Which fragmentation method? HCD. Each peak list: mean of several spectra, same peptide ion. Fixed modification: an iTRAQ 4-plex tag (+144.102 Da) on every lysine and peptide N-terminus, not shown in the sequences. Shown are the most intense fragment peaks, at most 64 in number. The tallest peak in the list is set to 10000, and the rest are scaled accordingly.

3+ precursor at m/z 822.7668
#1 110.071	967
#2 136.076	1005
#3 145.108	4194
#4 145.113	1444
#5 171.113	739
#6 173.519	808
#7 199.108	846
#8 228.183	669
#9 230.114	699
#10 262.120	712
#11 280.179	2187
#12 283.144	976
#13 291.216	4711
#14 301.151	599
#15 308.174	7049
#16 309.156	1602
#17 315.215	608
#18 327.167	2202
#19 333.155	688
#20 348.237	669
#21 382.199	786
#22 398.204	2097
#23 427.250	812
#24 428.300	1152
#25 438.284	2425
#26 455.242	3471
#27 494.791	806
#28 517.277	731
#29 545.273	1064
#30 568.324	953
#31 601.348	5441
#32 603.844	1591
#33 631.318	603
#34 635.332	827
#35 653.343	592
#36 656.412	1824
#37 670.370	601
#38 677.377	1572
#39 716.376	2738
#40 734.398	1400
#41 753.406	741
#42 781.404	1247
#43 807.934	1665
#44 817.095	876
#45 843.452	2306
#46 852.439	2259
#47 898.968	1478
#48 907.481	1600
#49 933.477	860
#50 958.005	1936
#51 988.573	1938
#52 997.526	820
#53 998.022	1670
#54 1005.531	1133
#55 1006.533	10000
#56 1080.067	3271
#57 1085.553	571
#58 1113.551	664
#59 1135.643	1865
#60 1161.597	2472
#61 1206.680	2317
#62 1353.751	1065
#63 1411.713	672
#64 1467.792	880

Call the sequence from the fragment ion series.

With m/z 822.7668 and charge 3+, the precursor has a neutral mass of 2465.279 Da.

y-ion ladder, read starting at the C-terminus, from H2O plus a proton (19.018):
y1 291.216: +272.198 = K(+144.10)
y2 438.284: +147.068 = F
y3 601.348: +163.064 = Y
y4 716.376: +115.028 = D
y5 988.573: +272.197 = K(+144.10)
y6 1135.643: +147.070 = F
y7 1206.680: +71.037 = A
y8 1353.751: +147.071 = F
y9 1467.792: +114.041 = N
End of the y ladder to MH+: 998.49 = residues left unassigned

b ladder, read from the N-terminal end, beginning with a proton (1.007):
b1 308.174: +307.167 = Y with the terminal +144.10
b2 455.242: +147.068 = F
b4 653.343: +198.101 = possibly P + T (order not shown)
b5 781.404: +128.061 = Q
b6 852.439: +71.035 = A
b8 1113.551: +261.112 = possibly F + N (order not shown)

Joining the ladders at b 852.439 and y 1467.792: 147.06 = F

Sequence with mass gaps: YF{198.101}QAFNFAFKDYFK.

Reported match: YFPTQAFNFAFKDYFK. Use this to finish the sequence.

PT weighs 198.100, for the gap of 198.101.
The whole peptide comes to 2465.279 Da, against 2465.279 measured.

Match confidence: 0.99
Explained peaks: 291.216 y1+; 438.284 y2+; 601.348 y3+; 716.376 y4+; 988.573 y5+; 494.791 y5++; 1135.643 y6+; 568.324 y6++; 1206.680 y7+; 603.844 y7++; 1353.751 y8+; 677.377 y8++; 1467.792 y9+; 734.398 y9++; 807.934 y10++; 843.452 y11++; 907.481 y12++; 958.005 y13++; 1006.533 y14++; 1080.067 y15++; 308.174 b1+; 455.242 b2+; 653.343 b4+; 781.404 b5+; 852.439 b6+; 1113.551 b8+; 933.477 b13++; 898.968 y12-NH3++; 997.526 y14-H2O++; 998.022 y14-NH3++; 635.332 b4-H2O+; 280.179 a1+; 427.250 a2+; 753.406 a5+; 1085.553 a8+; 817.095 prec-NH3+++; 171.113 int PT-CO; 199.108 int PT; 230.114 int TQ; 262.120 int FN; 283.144 int TQA-H2O; 301.151 int TQA; 309.156 int PTQ-H2O; 327.167 int PTQ; 333.155 int AFN; 398.204 int PTQA; 545.273 int PTQAF; 136.076 immonium Y; 145.108 tag ion